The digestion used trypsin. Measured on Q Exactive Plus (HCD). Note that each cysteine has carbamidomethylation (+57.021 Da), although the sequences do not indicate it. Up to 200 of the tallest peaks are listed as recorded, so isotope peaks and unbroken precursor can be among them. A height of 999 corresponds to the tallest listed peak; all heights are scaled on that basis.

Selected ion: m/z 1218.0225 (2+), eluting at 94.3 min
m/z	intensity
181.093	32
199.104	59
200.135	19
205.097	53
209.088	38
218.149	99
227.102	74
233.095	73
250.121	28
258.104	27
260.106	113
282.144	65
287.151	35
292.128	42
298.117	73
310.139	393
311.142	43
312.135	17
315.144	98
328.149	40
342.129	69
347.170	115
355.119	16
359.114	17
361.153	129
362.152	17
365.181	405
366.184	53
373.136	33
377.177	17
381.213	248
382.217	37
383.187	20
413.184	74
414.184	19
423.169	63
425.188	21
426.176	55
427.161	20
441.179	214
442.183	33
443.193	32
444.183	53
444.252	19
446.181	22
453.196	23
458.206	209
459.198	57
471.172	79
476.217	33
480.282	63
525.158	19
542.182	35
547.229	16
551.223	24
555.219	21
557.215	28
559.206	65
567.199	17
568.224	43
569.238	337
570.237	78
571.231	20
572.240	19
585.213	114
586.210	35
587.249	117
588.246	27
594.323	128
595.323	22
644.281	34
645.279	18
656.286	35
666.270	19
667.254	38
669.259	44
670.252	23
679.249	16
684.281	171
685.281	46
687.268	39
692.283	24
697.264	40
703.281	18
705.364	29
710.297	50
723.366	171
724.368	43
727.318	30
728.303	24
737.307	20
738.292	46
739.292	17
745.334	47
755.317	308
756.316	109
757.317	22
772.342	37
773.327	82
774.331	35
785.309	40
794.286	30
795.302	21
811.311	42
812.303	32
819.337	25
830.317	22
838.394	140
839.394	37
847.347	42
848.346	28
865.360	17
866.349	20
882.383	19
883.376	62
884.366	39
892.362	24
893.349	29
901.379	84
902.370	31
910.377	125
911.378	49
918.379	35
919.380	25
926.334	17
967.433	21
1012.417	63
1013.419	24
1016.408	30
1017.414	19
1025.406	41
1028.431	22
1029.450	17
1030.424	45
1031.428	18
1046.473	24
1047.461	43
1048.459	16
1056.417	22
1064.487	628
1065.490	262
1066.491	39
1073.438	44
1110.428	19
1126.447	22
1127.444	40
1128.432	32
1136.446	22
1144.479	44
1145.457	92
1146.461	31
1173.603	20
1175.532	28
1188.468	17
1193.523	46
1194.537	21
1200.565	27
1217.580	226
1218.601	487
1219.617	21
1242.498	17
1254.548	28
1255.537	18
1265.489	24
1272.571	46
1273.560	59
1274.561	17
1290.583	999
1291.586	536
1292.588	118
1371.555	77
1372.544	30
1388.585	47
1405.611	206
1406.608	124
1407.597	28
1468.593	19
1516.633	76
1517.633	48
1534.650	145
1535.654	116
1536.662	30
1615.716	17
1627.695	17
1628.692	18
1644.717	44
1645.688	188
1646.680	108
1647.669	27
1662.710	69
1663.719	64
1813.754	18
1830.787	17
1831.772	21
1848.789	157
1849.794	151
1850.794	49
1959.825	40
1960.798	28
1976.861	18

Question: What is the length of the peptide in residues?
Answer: Its length is 20 residues.

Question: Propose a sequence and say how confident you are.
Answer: EPTMQWQEDPEPEDENVYAK
Reliability: confident, 99%
Lower-ranked matches: none

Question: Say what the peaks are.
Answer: 218.149 is y2, 227.102 is b2, 233.095 is TM internal, 260.106 is MQ internal, 287.151 is QW-CO internal, 310.139 is b3-H2O, 311.142 is b3-H2O 13C, 315.144 is QW internal, 328.149 is b3, 342.129 is EDP internal, 361.153 is TMQ internal, 373.136 is QED internal, 381.213 is y3, 382.217 is y3 13C, 426.176 is WQE-H2O internal, 441.179 is b4-H2O, 442.183 is b4-H2O 13C, 444.183 is WQE internal, 453.196 is PEPE internal, 458.206 is PTMQ internal, 471.172 is EDPE internal, 480.282 is y4, 547.229 is TMQW internal, 568.224 is PEPED internal, 569.238 is b5-H2O, 570.237 is b5-H2O 13C, 585.213 is PEDEN internal, 587.249 is b5, 594.323 is y5, 595.323 is y5 13C, 644.281 is PTMQW internal, 645.279 is PTMQW internal 13C, 684.281 is PEDENV internal, 685.281 is PEDENV internal 13C, 697.264 is PEPEDE internal, 723.366 is y6, 724.368 is y6 13C, 745.334 is a6, 755.317 is b6-H2O, 756.316 is b6-H2O 13C, 757.317 is b6-H2O 13C2, 772.342 is PTMQWQ internal, 773.327 is b6, 774.331 is b6 13C, 838.394 is y7, 839.394 is y7 13C, 883.376 is b7-H2O, 884.366 is b7-NH3, 901.379 is b7, 967.433 is y8, 1012.417 is b8-H2O, 1013.419 is b8-H2O 13C, 1030.424 is b8, 1031.428 is b8 13C, 1046.473 is y9-H2O, 1047.461 is y9-NH3, 1048.459 is y9-NH3 13C, 1064.487 is y9, 1065.490 is y9 13C, 1066.491 is y9 13C2, 1127.444 is b9-H2O, 1128.432 is b9-NH3, 1145.457 is b9, 1146.461 is b9 13C, 1193.523 is y10, 1242.498 is b10, 1272.571 is y11-H2O, 1273.560 is y11-NH3, 1274.561 is y11-NH3 13C, 1290.583 is y11, 1291.586 is y11 13C, 1292.588 is y11 13C2, 1371.555 is b11, 1388.585 is y12-NH3, 1405.611 is y12, 1406.608 is y12 13C, 1468.593 is b12, 1516.633 is y13-H2O, 1517.633 is y13-H2O 13C, 1534.650 is y13, 1535.654 is y13 13C, 1536.662 is y13 13C2, 1645.688 is y14-NH3, 1646.680 is y14-NH3 13C, 1662.710 is y14, 1663.719 is y14 13C, 1830.787 is y15-H2O, 1848.789 is y15, 1849.794 is y15 13C, 1850.794 is y15 13C2, 1959.825 is y16-NH3, 1976.861 is y16

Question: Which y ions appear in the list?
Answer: y2, y3, y4, y5, y6, y7, y8, y9, y10, y11, y12, y13, y14, y15 and y16.

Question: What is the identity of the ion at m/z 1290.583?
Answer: The peak at m/z 1290.583 is the ion y11, which here means the last 11 residues (PEPEDENVYAK), charge 1+.